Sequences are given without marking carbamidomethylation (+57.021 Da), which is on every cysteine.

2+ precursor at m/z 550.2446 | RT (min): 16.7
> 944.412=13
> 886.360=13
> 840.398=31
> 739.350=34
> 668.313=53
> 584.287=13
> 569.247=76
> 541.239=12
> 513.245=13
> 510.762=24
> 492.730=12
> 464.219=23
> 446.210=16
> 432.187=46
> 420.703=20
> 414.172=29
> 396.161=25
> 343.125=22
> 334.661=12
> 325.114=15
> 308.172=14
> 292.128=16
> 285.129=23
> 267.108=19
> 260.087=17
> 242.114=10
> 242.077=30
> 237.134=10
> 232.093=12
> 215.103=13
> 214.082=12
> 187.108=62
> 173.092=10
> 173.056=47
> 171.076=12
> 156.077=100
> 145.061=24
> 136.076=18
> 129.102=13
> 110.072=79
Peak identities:
- 156.077: y1
- 432.187: y3
- 569.247: y4
- 334.661: y5++
- 739.350: y6
- 840.398: y7
- 420.703: y7++
- 464.219: y8++
- 492.730: y9++
- 173.056: b2
- 260.087: b3
- 944.412: b9
- 267.108: y2-H2O
- 242.077: b3-H2O
- 343.125: b4-H2O
- 145.061: a2
- 232.093: a3
- 541.239: p-H2O++
- 173.092: internal TA
- 237.134: internal VH
- 308.172: internal AVH
- 513.245: internal VHFE
- 110.072: imm(H)
Assignment: DGSTAVHFEH (confident, 99%)
Modifications: none; Matched intensity: 65%; Bonds covered: 8 of 9; Measured neutral mass: 1098.475 Da; Stretches of unproven order: F8-E9

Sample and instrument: Species: Homo sapiens. Recorded for this sample: method: Q Exactive, LC-MS/MS. Spectra were acquired by HCD fragmentation.